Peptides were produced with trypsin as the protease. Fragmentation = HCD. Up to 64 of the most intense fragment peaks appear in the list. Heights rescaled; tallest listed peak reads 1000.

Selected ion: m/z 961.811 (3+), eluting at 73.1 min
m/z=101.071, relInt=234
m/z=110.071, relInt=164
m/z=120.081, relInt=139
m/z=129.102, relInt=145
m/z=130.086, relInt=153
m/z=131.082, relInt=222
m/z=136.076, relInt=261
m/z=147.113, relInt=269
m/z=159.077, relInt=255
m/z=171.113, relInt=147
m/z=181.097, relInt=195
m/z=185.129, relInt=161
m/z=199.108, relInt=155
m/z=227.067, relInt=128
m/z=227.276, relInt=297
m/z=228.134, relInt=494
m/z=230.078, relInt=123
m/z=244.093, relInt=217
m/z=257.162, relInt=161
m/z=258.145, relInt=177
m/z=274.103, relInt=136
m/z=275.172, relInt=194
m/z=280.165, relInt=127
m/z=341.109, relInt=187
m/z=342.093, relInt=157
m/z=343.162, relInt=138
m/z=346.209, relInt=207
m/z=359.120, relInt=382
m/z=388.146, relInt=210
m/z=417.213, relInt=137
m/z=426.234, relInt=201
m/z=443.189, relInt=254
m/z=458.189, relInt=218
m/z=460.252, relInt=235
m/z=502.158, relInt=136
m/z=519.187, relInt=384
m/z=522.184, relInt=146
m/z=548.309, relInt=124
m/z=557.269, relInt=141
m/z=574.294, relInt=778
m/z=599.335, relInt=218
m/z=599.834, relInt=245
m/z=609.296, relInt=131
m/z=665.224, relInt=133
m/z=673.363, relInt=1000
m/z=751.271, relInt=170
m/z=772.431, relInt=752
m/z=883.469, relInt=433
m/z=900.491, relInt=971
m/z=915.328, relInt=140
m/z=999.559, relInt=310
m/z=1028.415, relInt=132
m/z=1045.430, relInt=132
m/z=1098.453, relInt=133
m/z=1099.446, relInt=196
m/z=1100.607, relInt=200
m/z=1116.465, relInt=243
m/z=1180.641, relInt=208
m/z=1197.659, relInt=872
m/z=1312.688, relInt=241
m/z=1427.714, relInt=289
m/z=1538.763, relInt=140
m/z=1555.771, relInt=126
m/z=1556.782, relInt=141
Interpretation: SADNMYSYLALVQDDPTVQVVNNAQK - very likely
Elemental formula: C124H195N33O44S; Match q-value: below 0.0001; Neutral mass: 2882.411 Da
Peak labels:
101.07 → Imm-Q
129.10 → y1-H2O
130.09 → y1-NH3
131.08 → a2
136.08 → Imm-Y
147.11 → y1
159.08 → b2
171.11 → internal-PT-CO
181.10 → internal-PT-H2O
185.13 → internal-LA
199.11 → internal-PT
228.13 → internal-VQ
230.08 → internal-DN
244.09 → internal-QD
257.16 → y2-H2O
258.15 → y2-NH3
274.10 → b3
275.17 → y2
343.16 → internal-VQD
346.21 → y3
359.12 → internal-QDD
388.15 → b4
426.23 → internal-PTVQ
458.19 → internal-VQDD
460.25 → y4
502.16 → b5-NH3
519.19 → b5
557.27 → y5-NH3
574.29 → y5
599.34 → y11²⁺
599.83 → y11²⁺ isotope
665.22 → b6-NH3
673.36 → y6
751.27 → b7-H2O
772.43 → y7
883.47 → y8-NH3
900.49 → y8
915.33 → b8-NH3
999.56 → y9
1045.43 → b9
1098.45 → b10-H2O
1099.45 → b10-NH3
1100.61 → y10
1116.47 → b10
1180.64 → y11-NH3
1197.66 → y11
1312.69 → y12
1427.71 → y13
1555.77 → y14
1556.78 → y14 isotope